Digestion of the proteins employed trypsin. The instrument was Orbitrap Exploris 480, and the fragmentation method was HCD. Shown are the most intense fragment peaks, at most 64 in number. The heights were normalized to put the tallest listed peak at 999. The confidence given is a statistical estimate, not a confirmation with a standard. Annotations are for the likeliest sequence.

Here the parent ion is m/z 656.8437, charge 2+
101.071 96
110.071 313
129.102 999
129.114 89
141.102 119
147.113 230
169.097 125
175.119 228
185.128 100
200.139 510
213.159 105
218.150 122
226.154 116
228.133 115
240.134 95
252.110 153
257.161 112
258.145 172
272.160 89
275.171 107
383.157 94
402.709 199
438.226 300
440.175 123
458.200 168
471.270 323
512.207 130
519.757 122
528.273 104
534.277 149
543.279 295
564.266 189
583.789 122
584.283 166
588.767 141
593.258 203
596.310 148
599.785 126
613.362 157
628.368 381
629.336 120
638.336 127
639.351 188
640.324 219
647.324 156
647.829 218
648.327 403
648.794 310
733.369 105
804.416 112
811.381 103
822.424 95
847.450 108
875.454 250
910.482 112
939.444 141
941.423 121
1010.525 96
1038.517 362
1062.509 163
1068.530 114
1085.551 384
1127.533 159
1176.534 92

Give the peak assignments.
147.113 -> y1 +K; 275.171 -> y2 +Q; 438.226 -> y3 +Y; 1085.551 -> y9; 543.279 -> y9++; 228.133 -> b2 +NI; 596.310 -> b5 +PRD; 733.369 -> b6 +H; 804.416 -> b7 +A; 402.709 -> b7++; 875.454 -> b8 +A; 1038.517 -> b9 +Y; 519.757 -> b9++; 583.789 -> b10++ +Q; 129.102 -> y1-H2O; 257.161 -> y2-H2O; 258.145 -> y2-NH3; 1068.530 -> y9-NH3; 534.277 -> y9-H2O++; 200.139 -> a2; 847.450 -> a8; 647.829 -> precursor-H2O++; 648.327 -> precursor-NH3++; 101.071 -> Q immonium; 110.071 -> H immonium; 129.114 -> R immonium

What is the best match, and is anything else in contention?
NIPRDHAAYQK
Reliability: high
Not ruled out: none close

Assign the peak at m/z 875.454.
m/z 875.454 is b8: the first 8 residues (NIPRDHAA), charge 1+.

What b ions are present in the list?
b2, b5, b6, b7, b8, b9 and b10.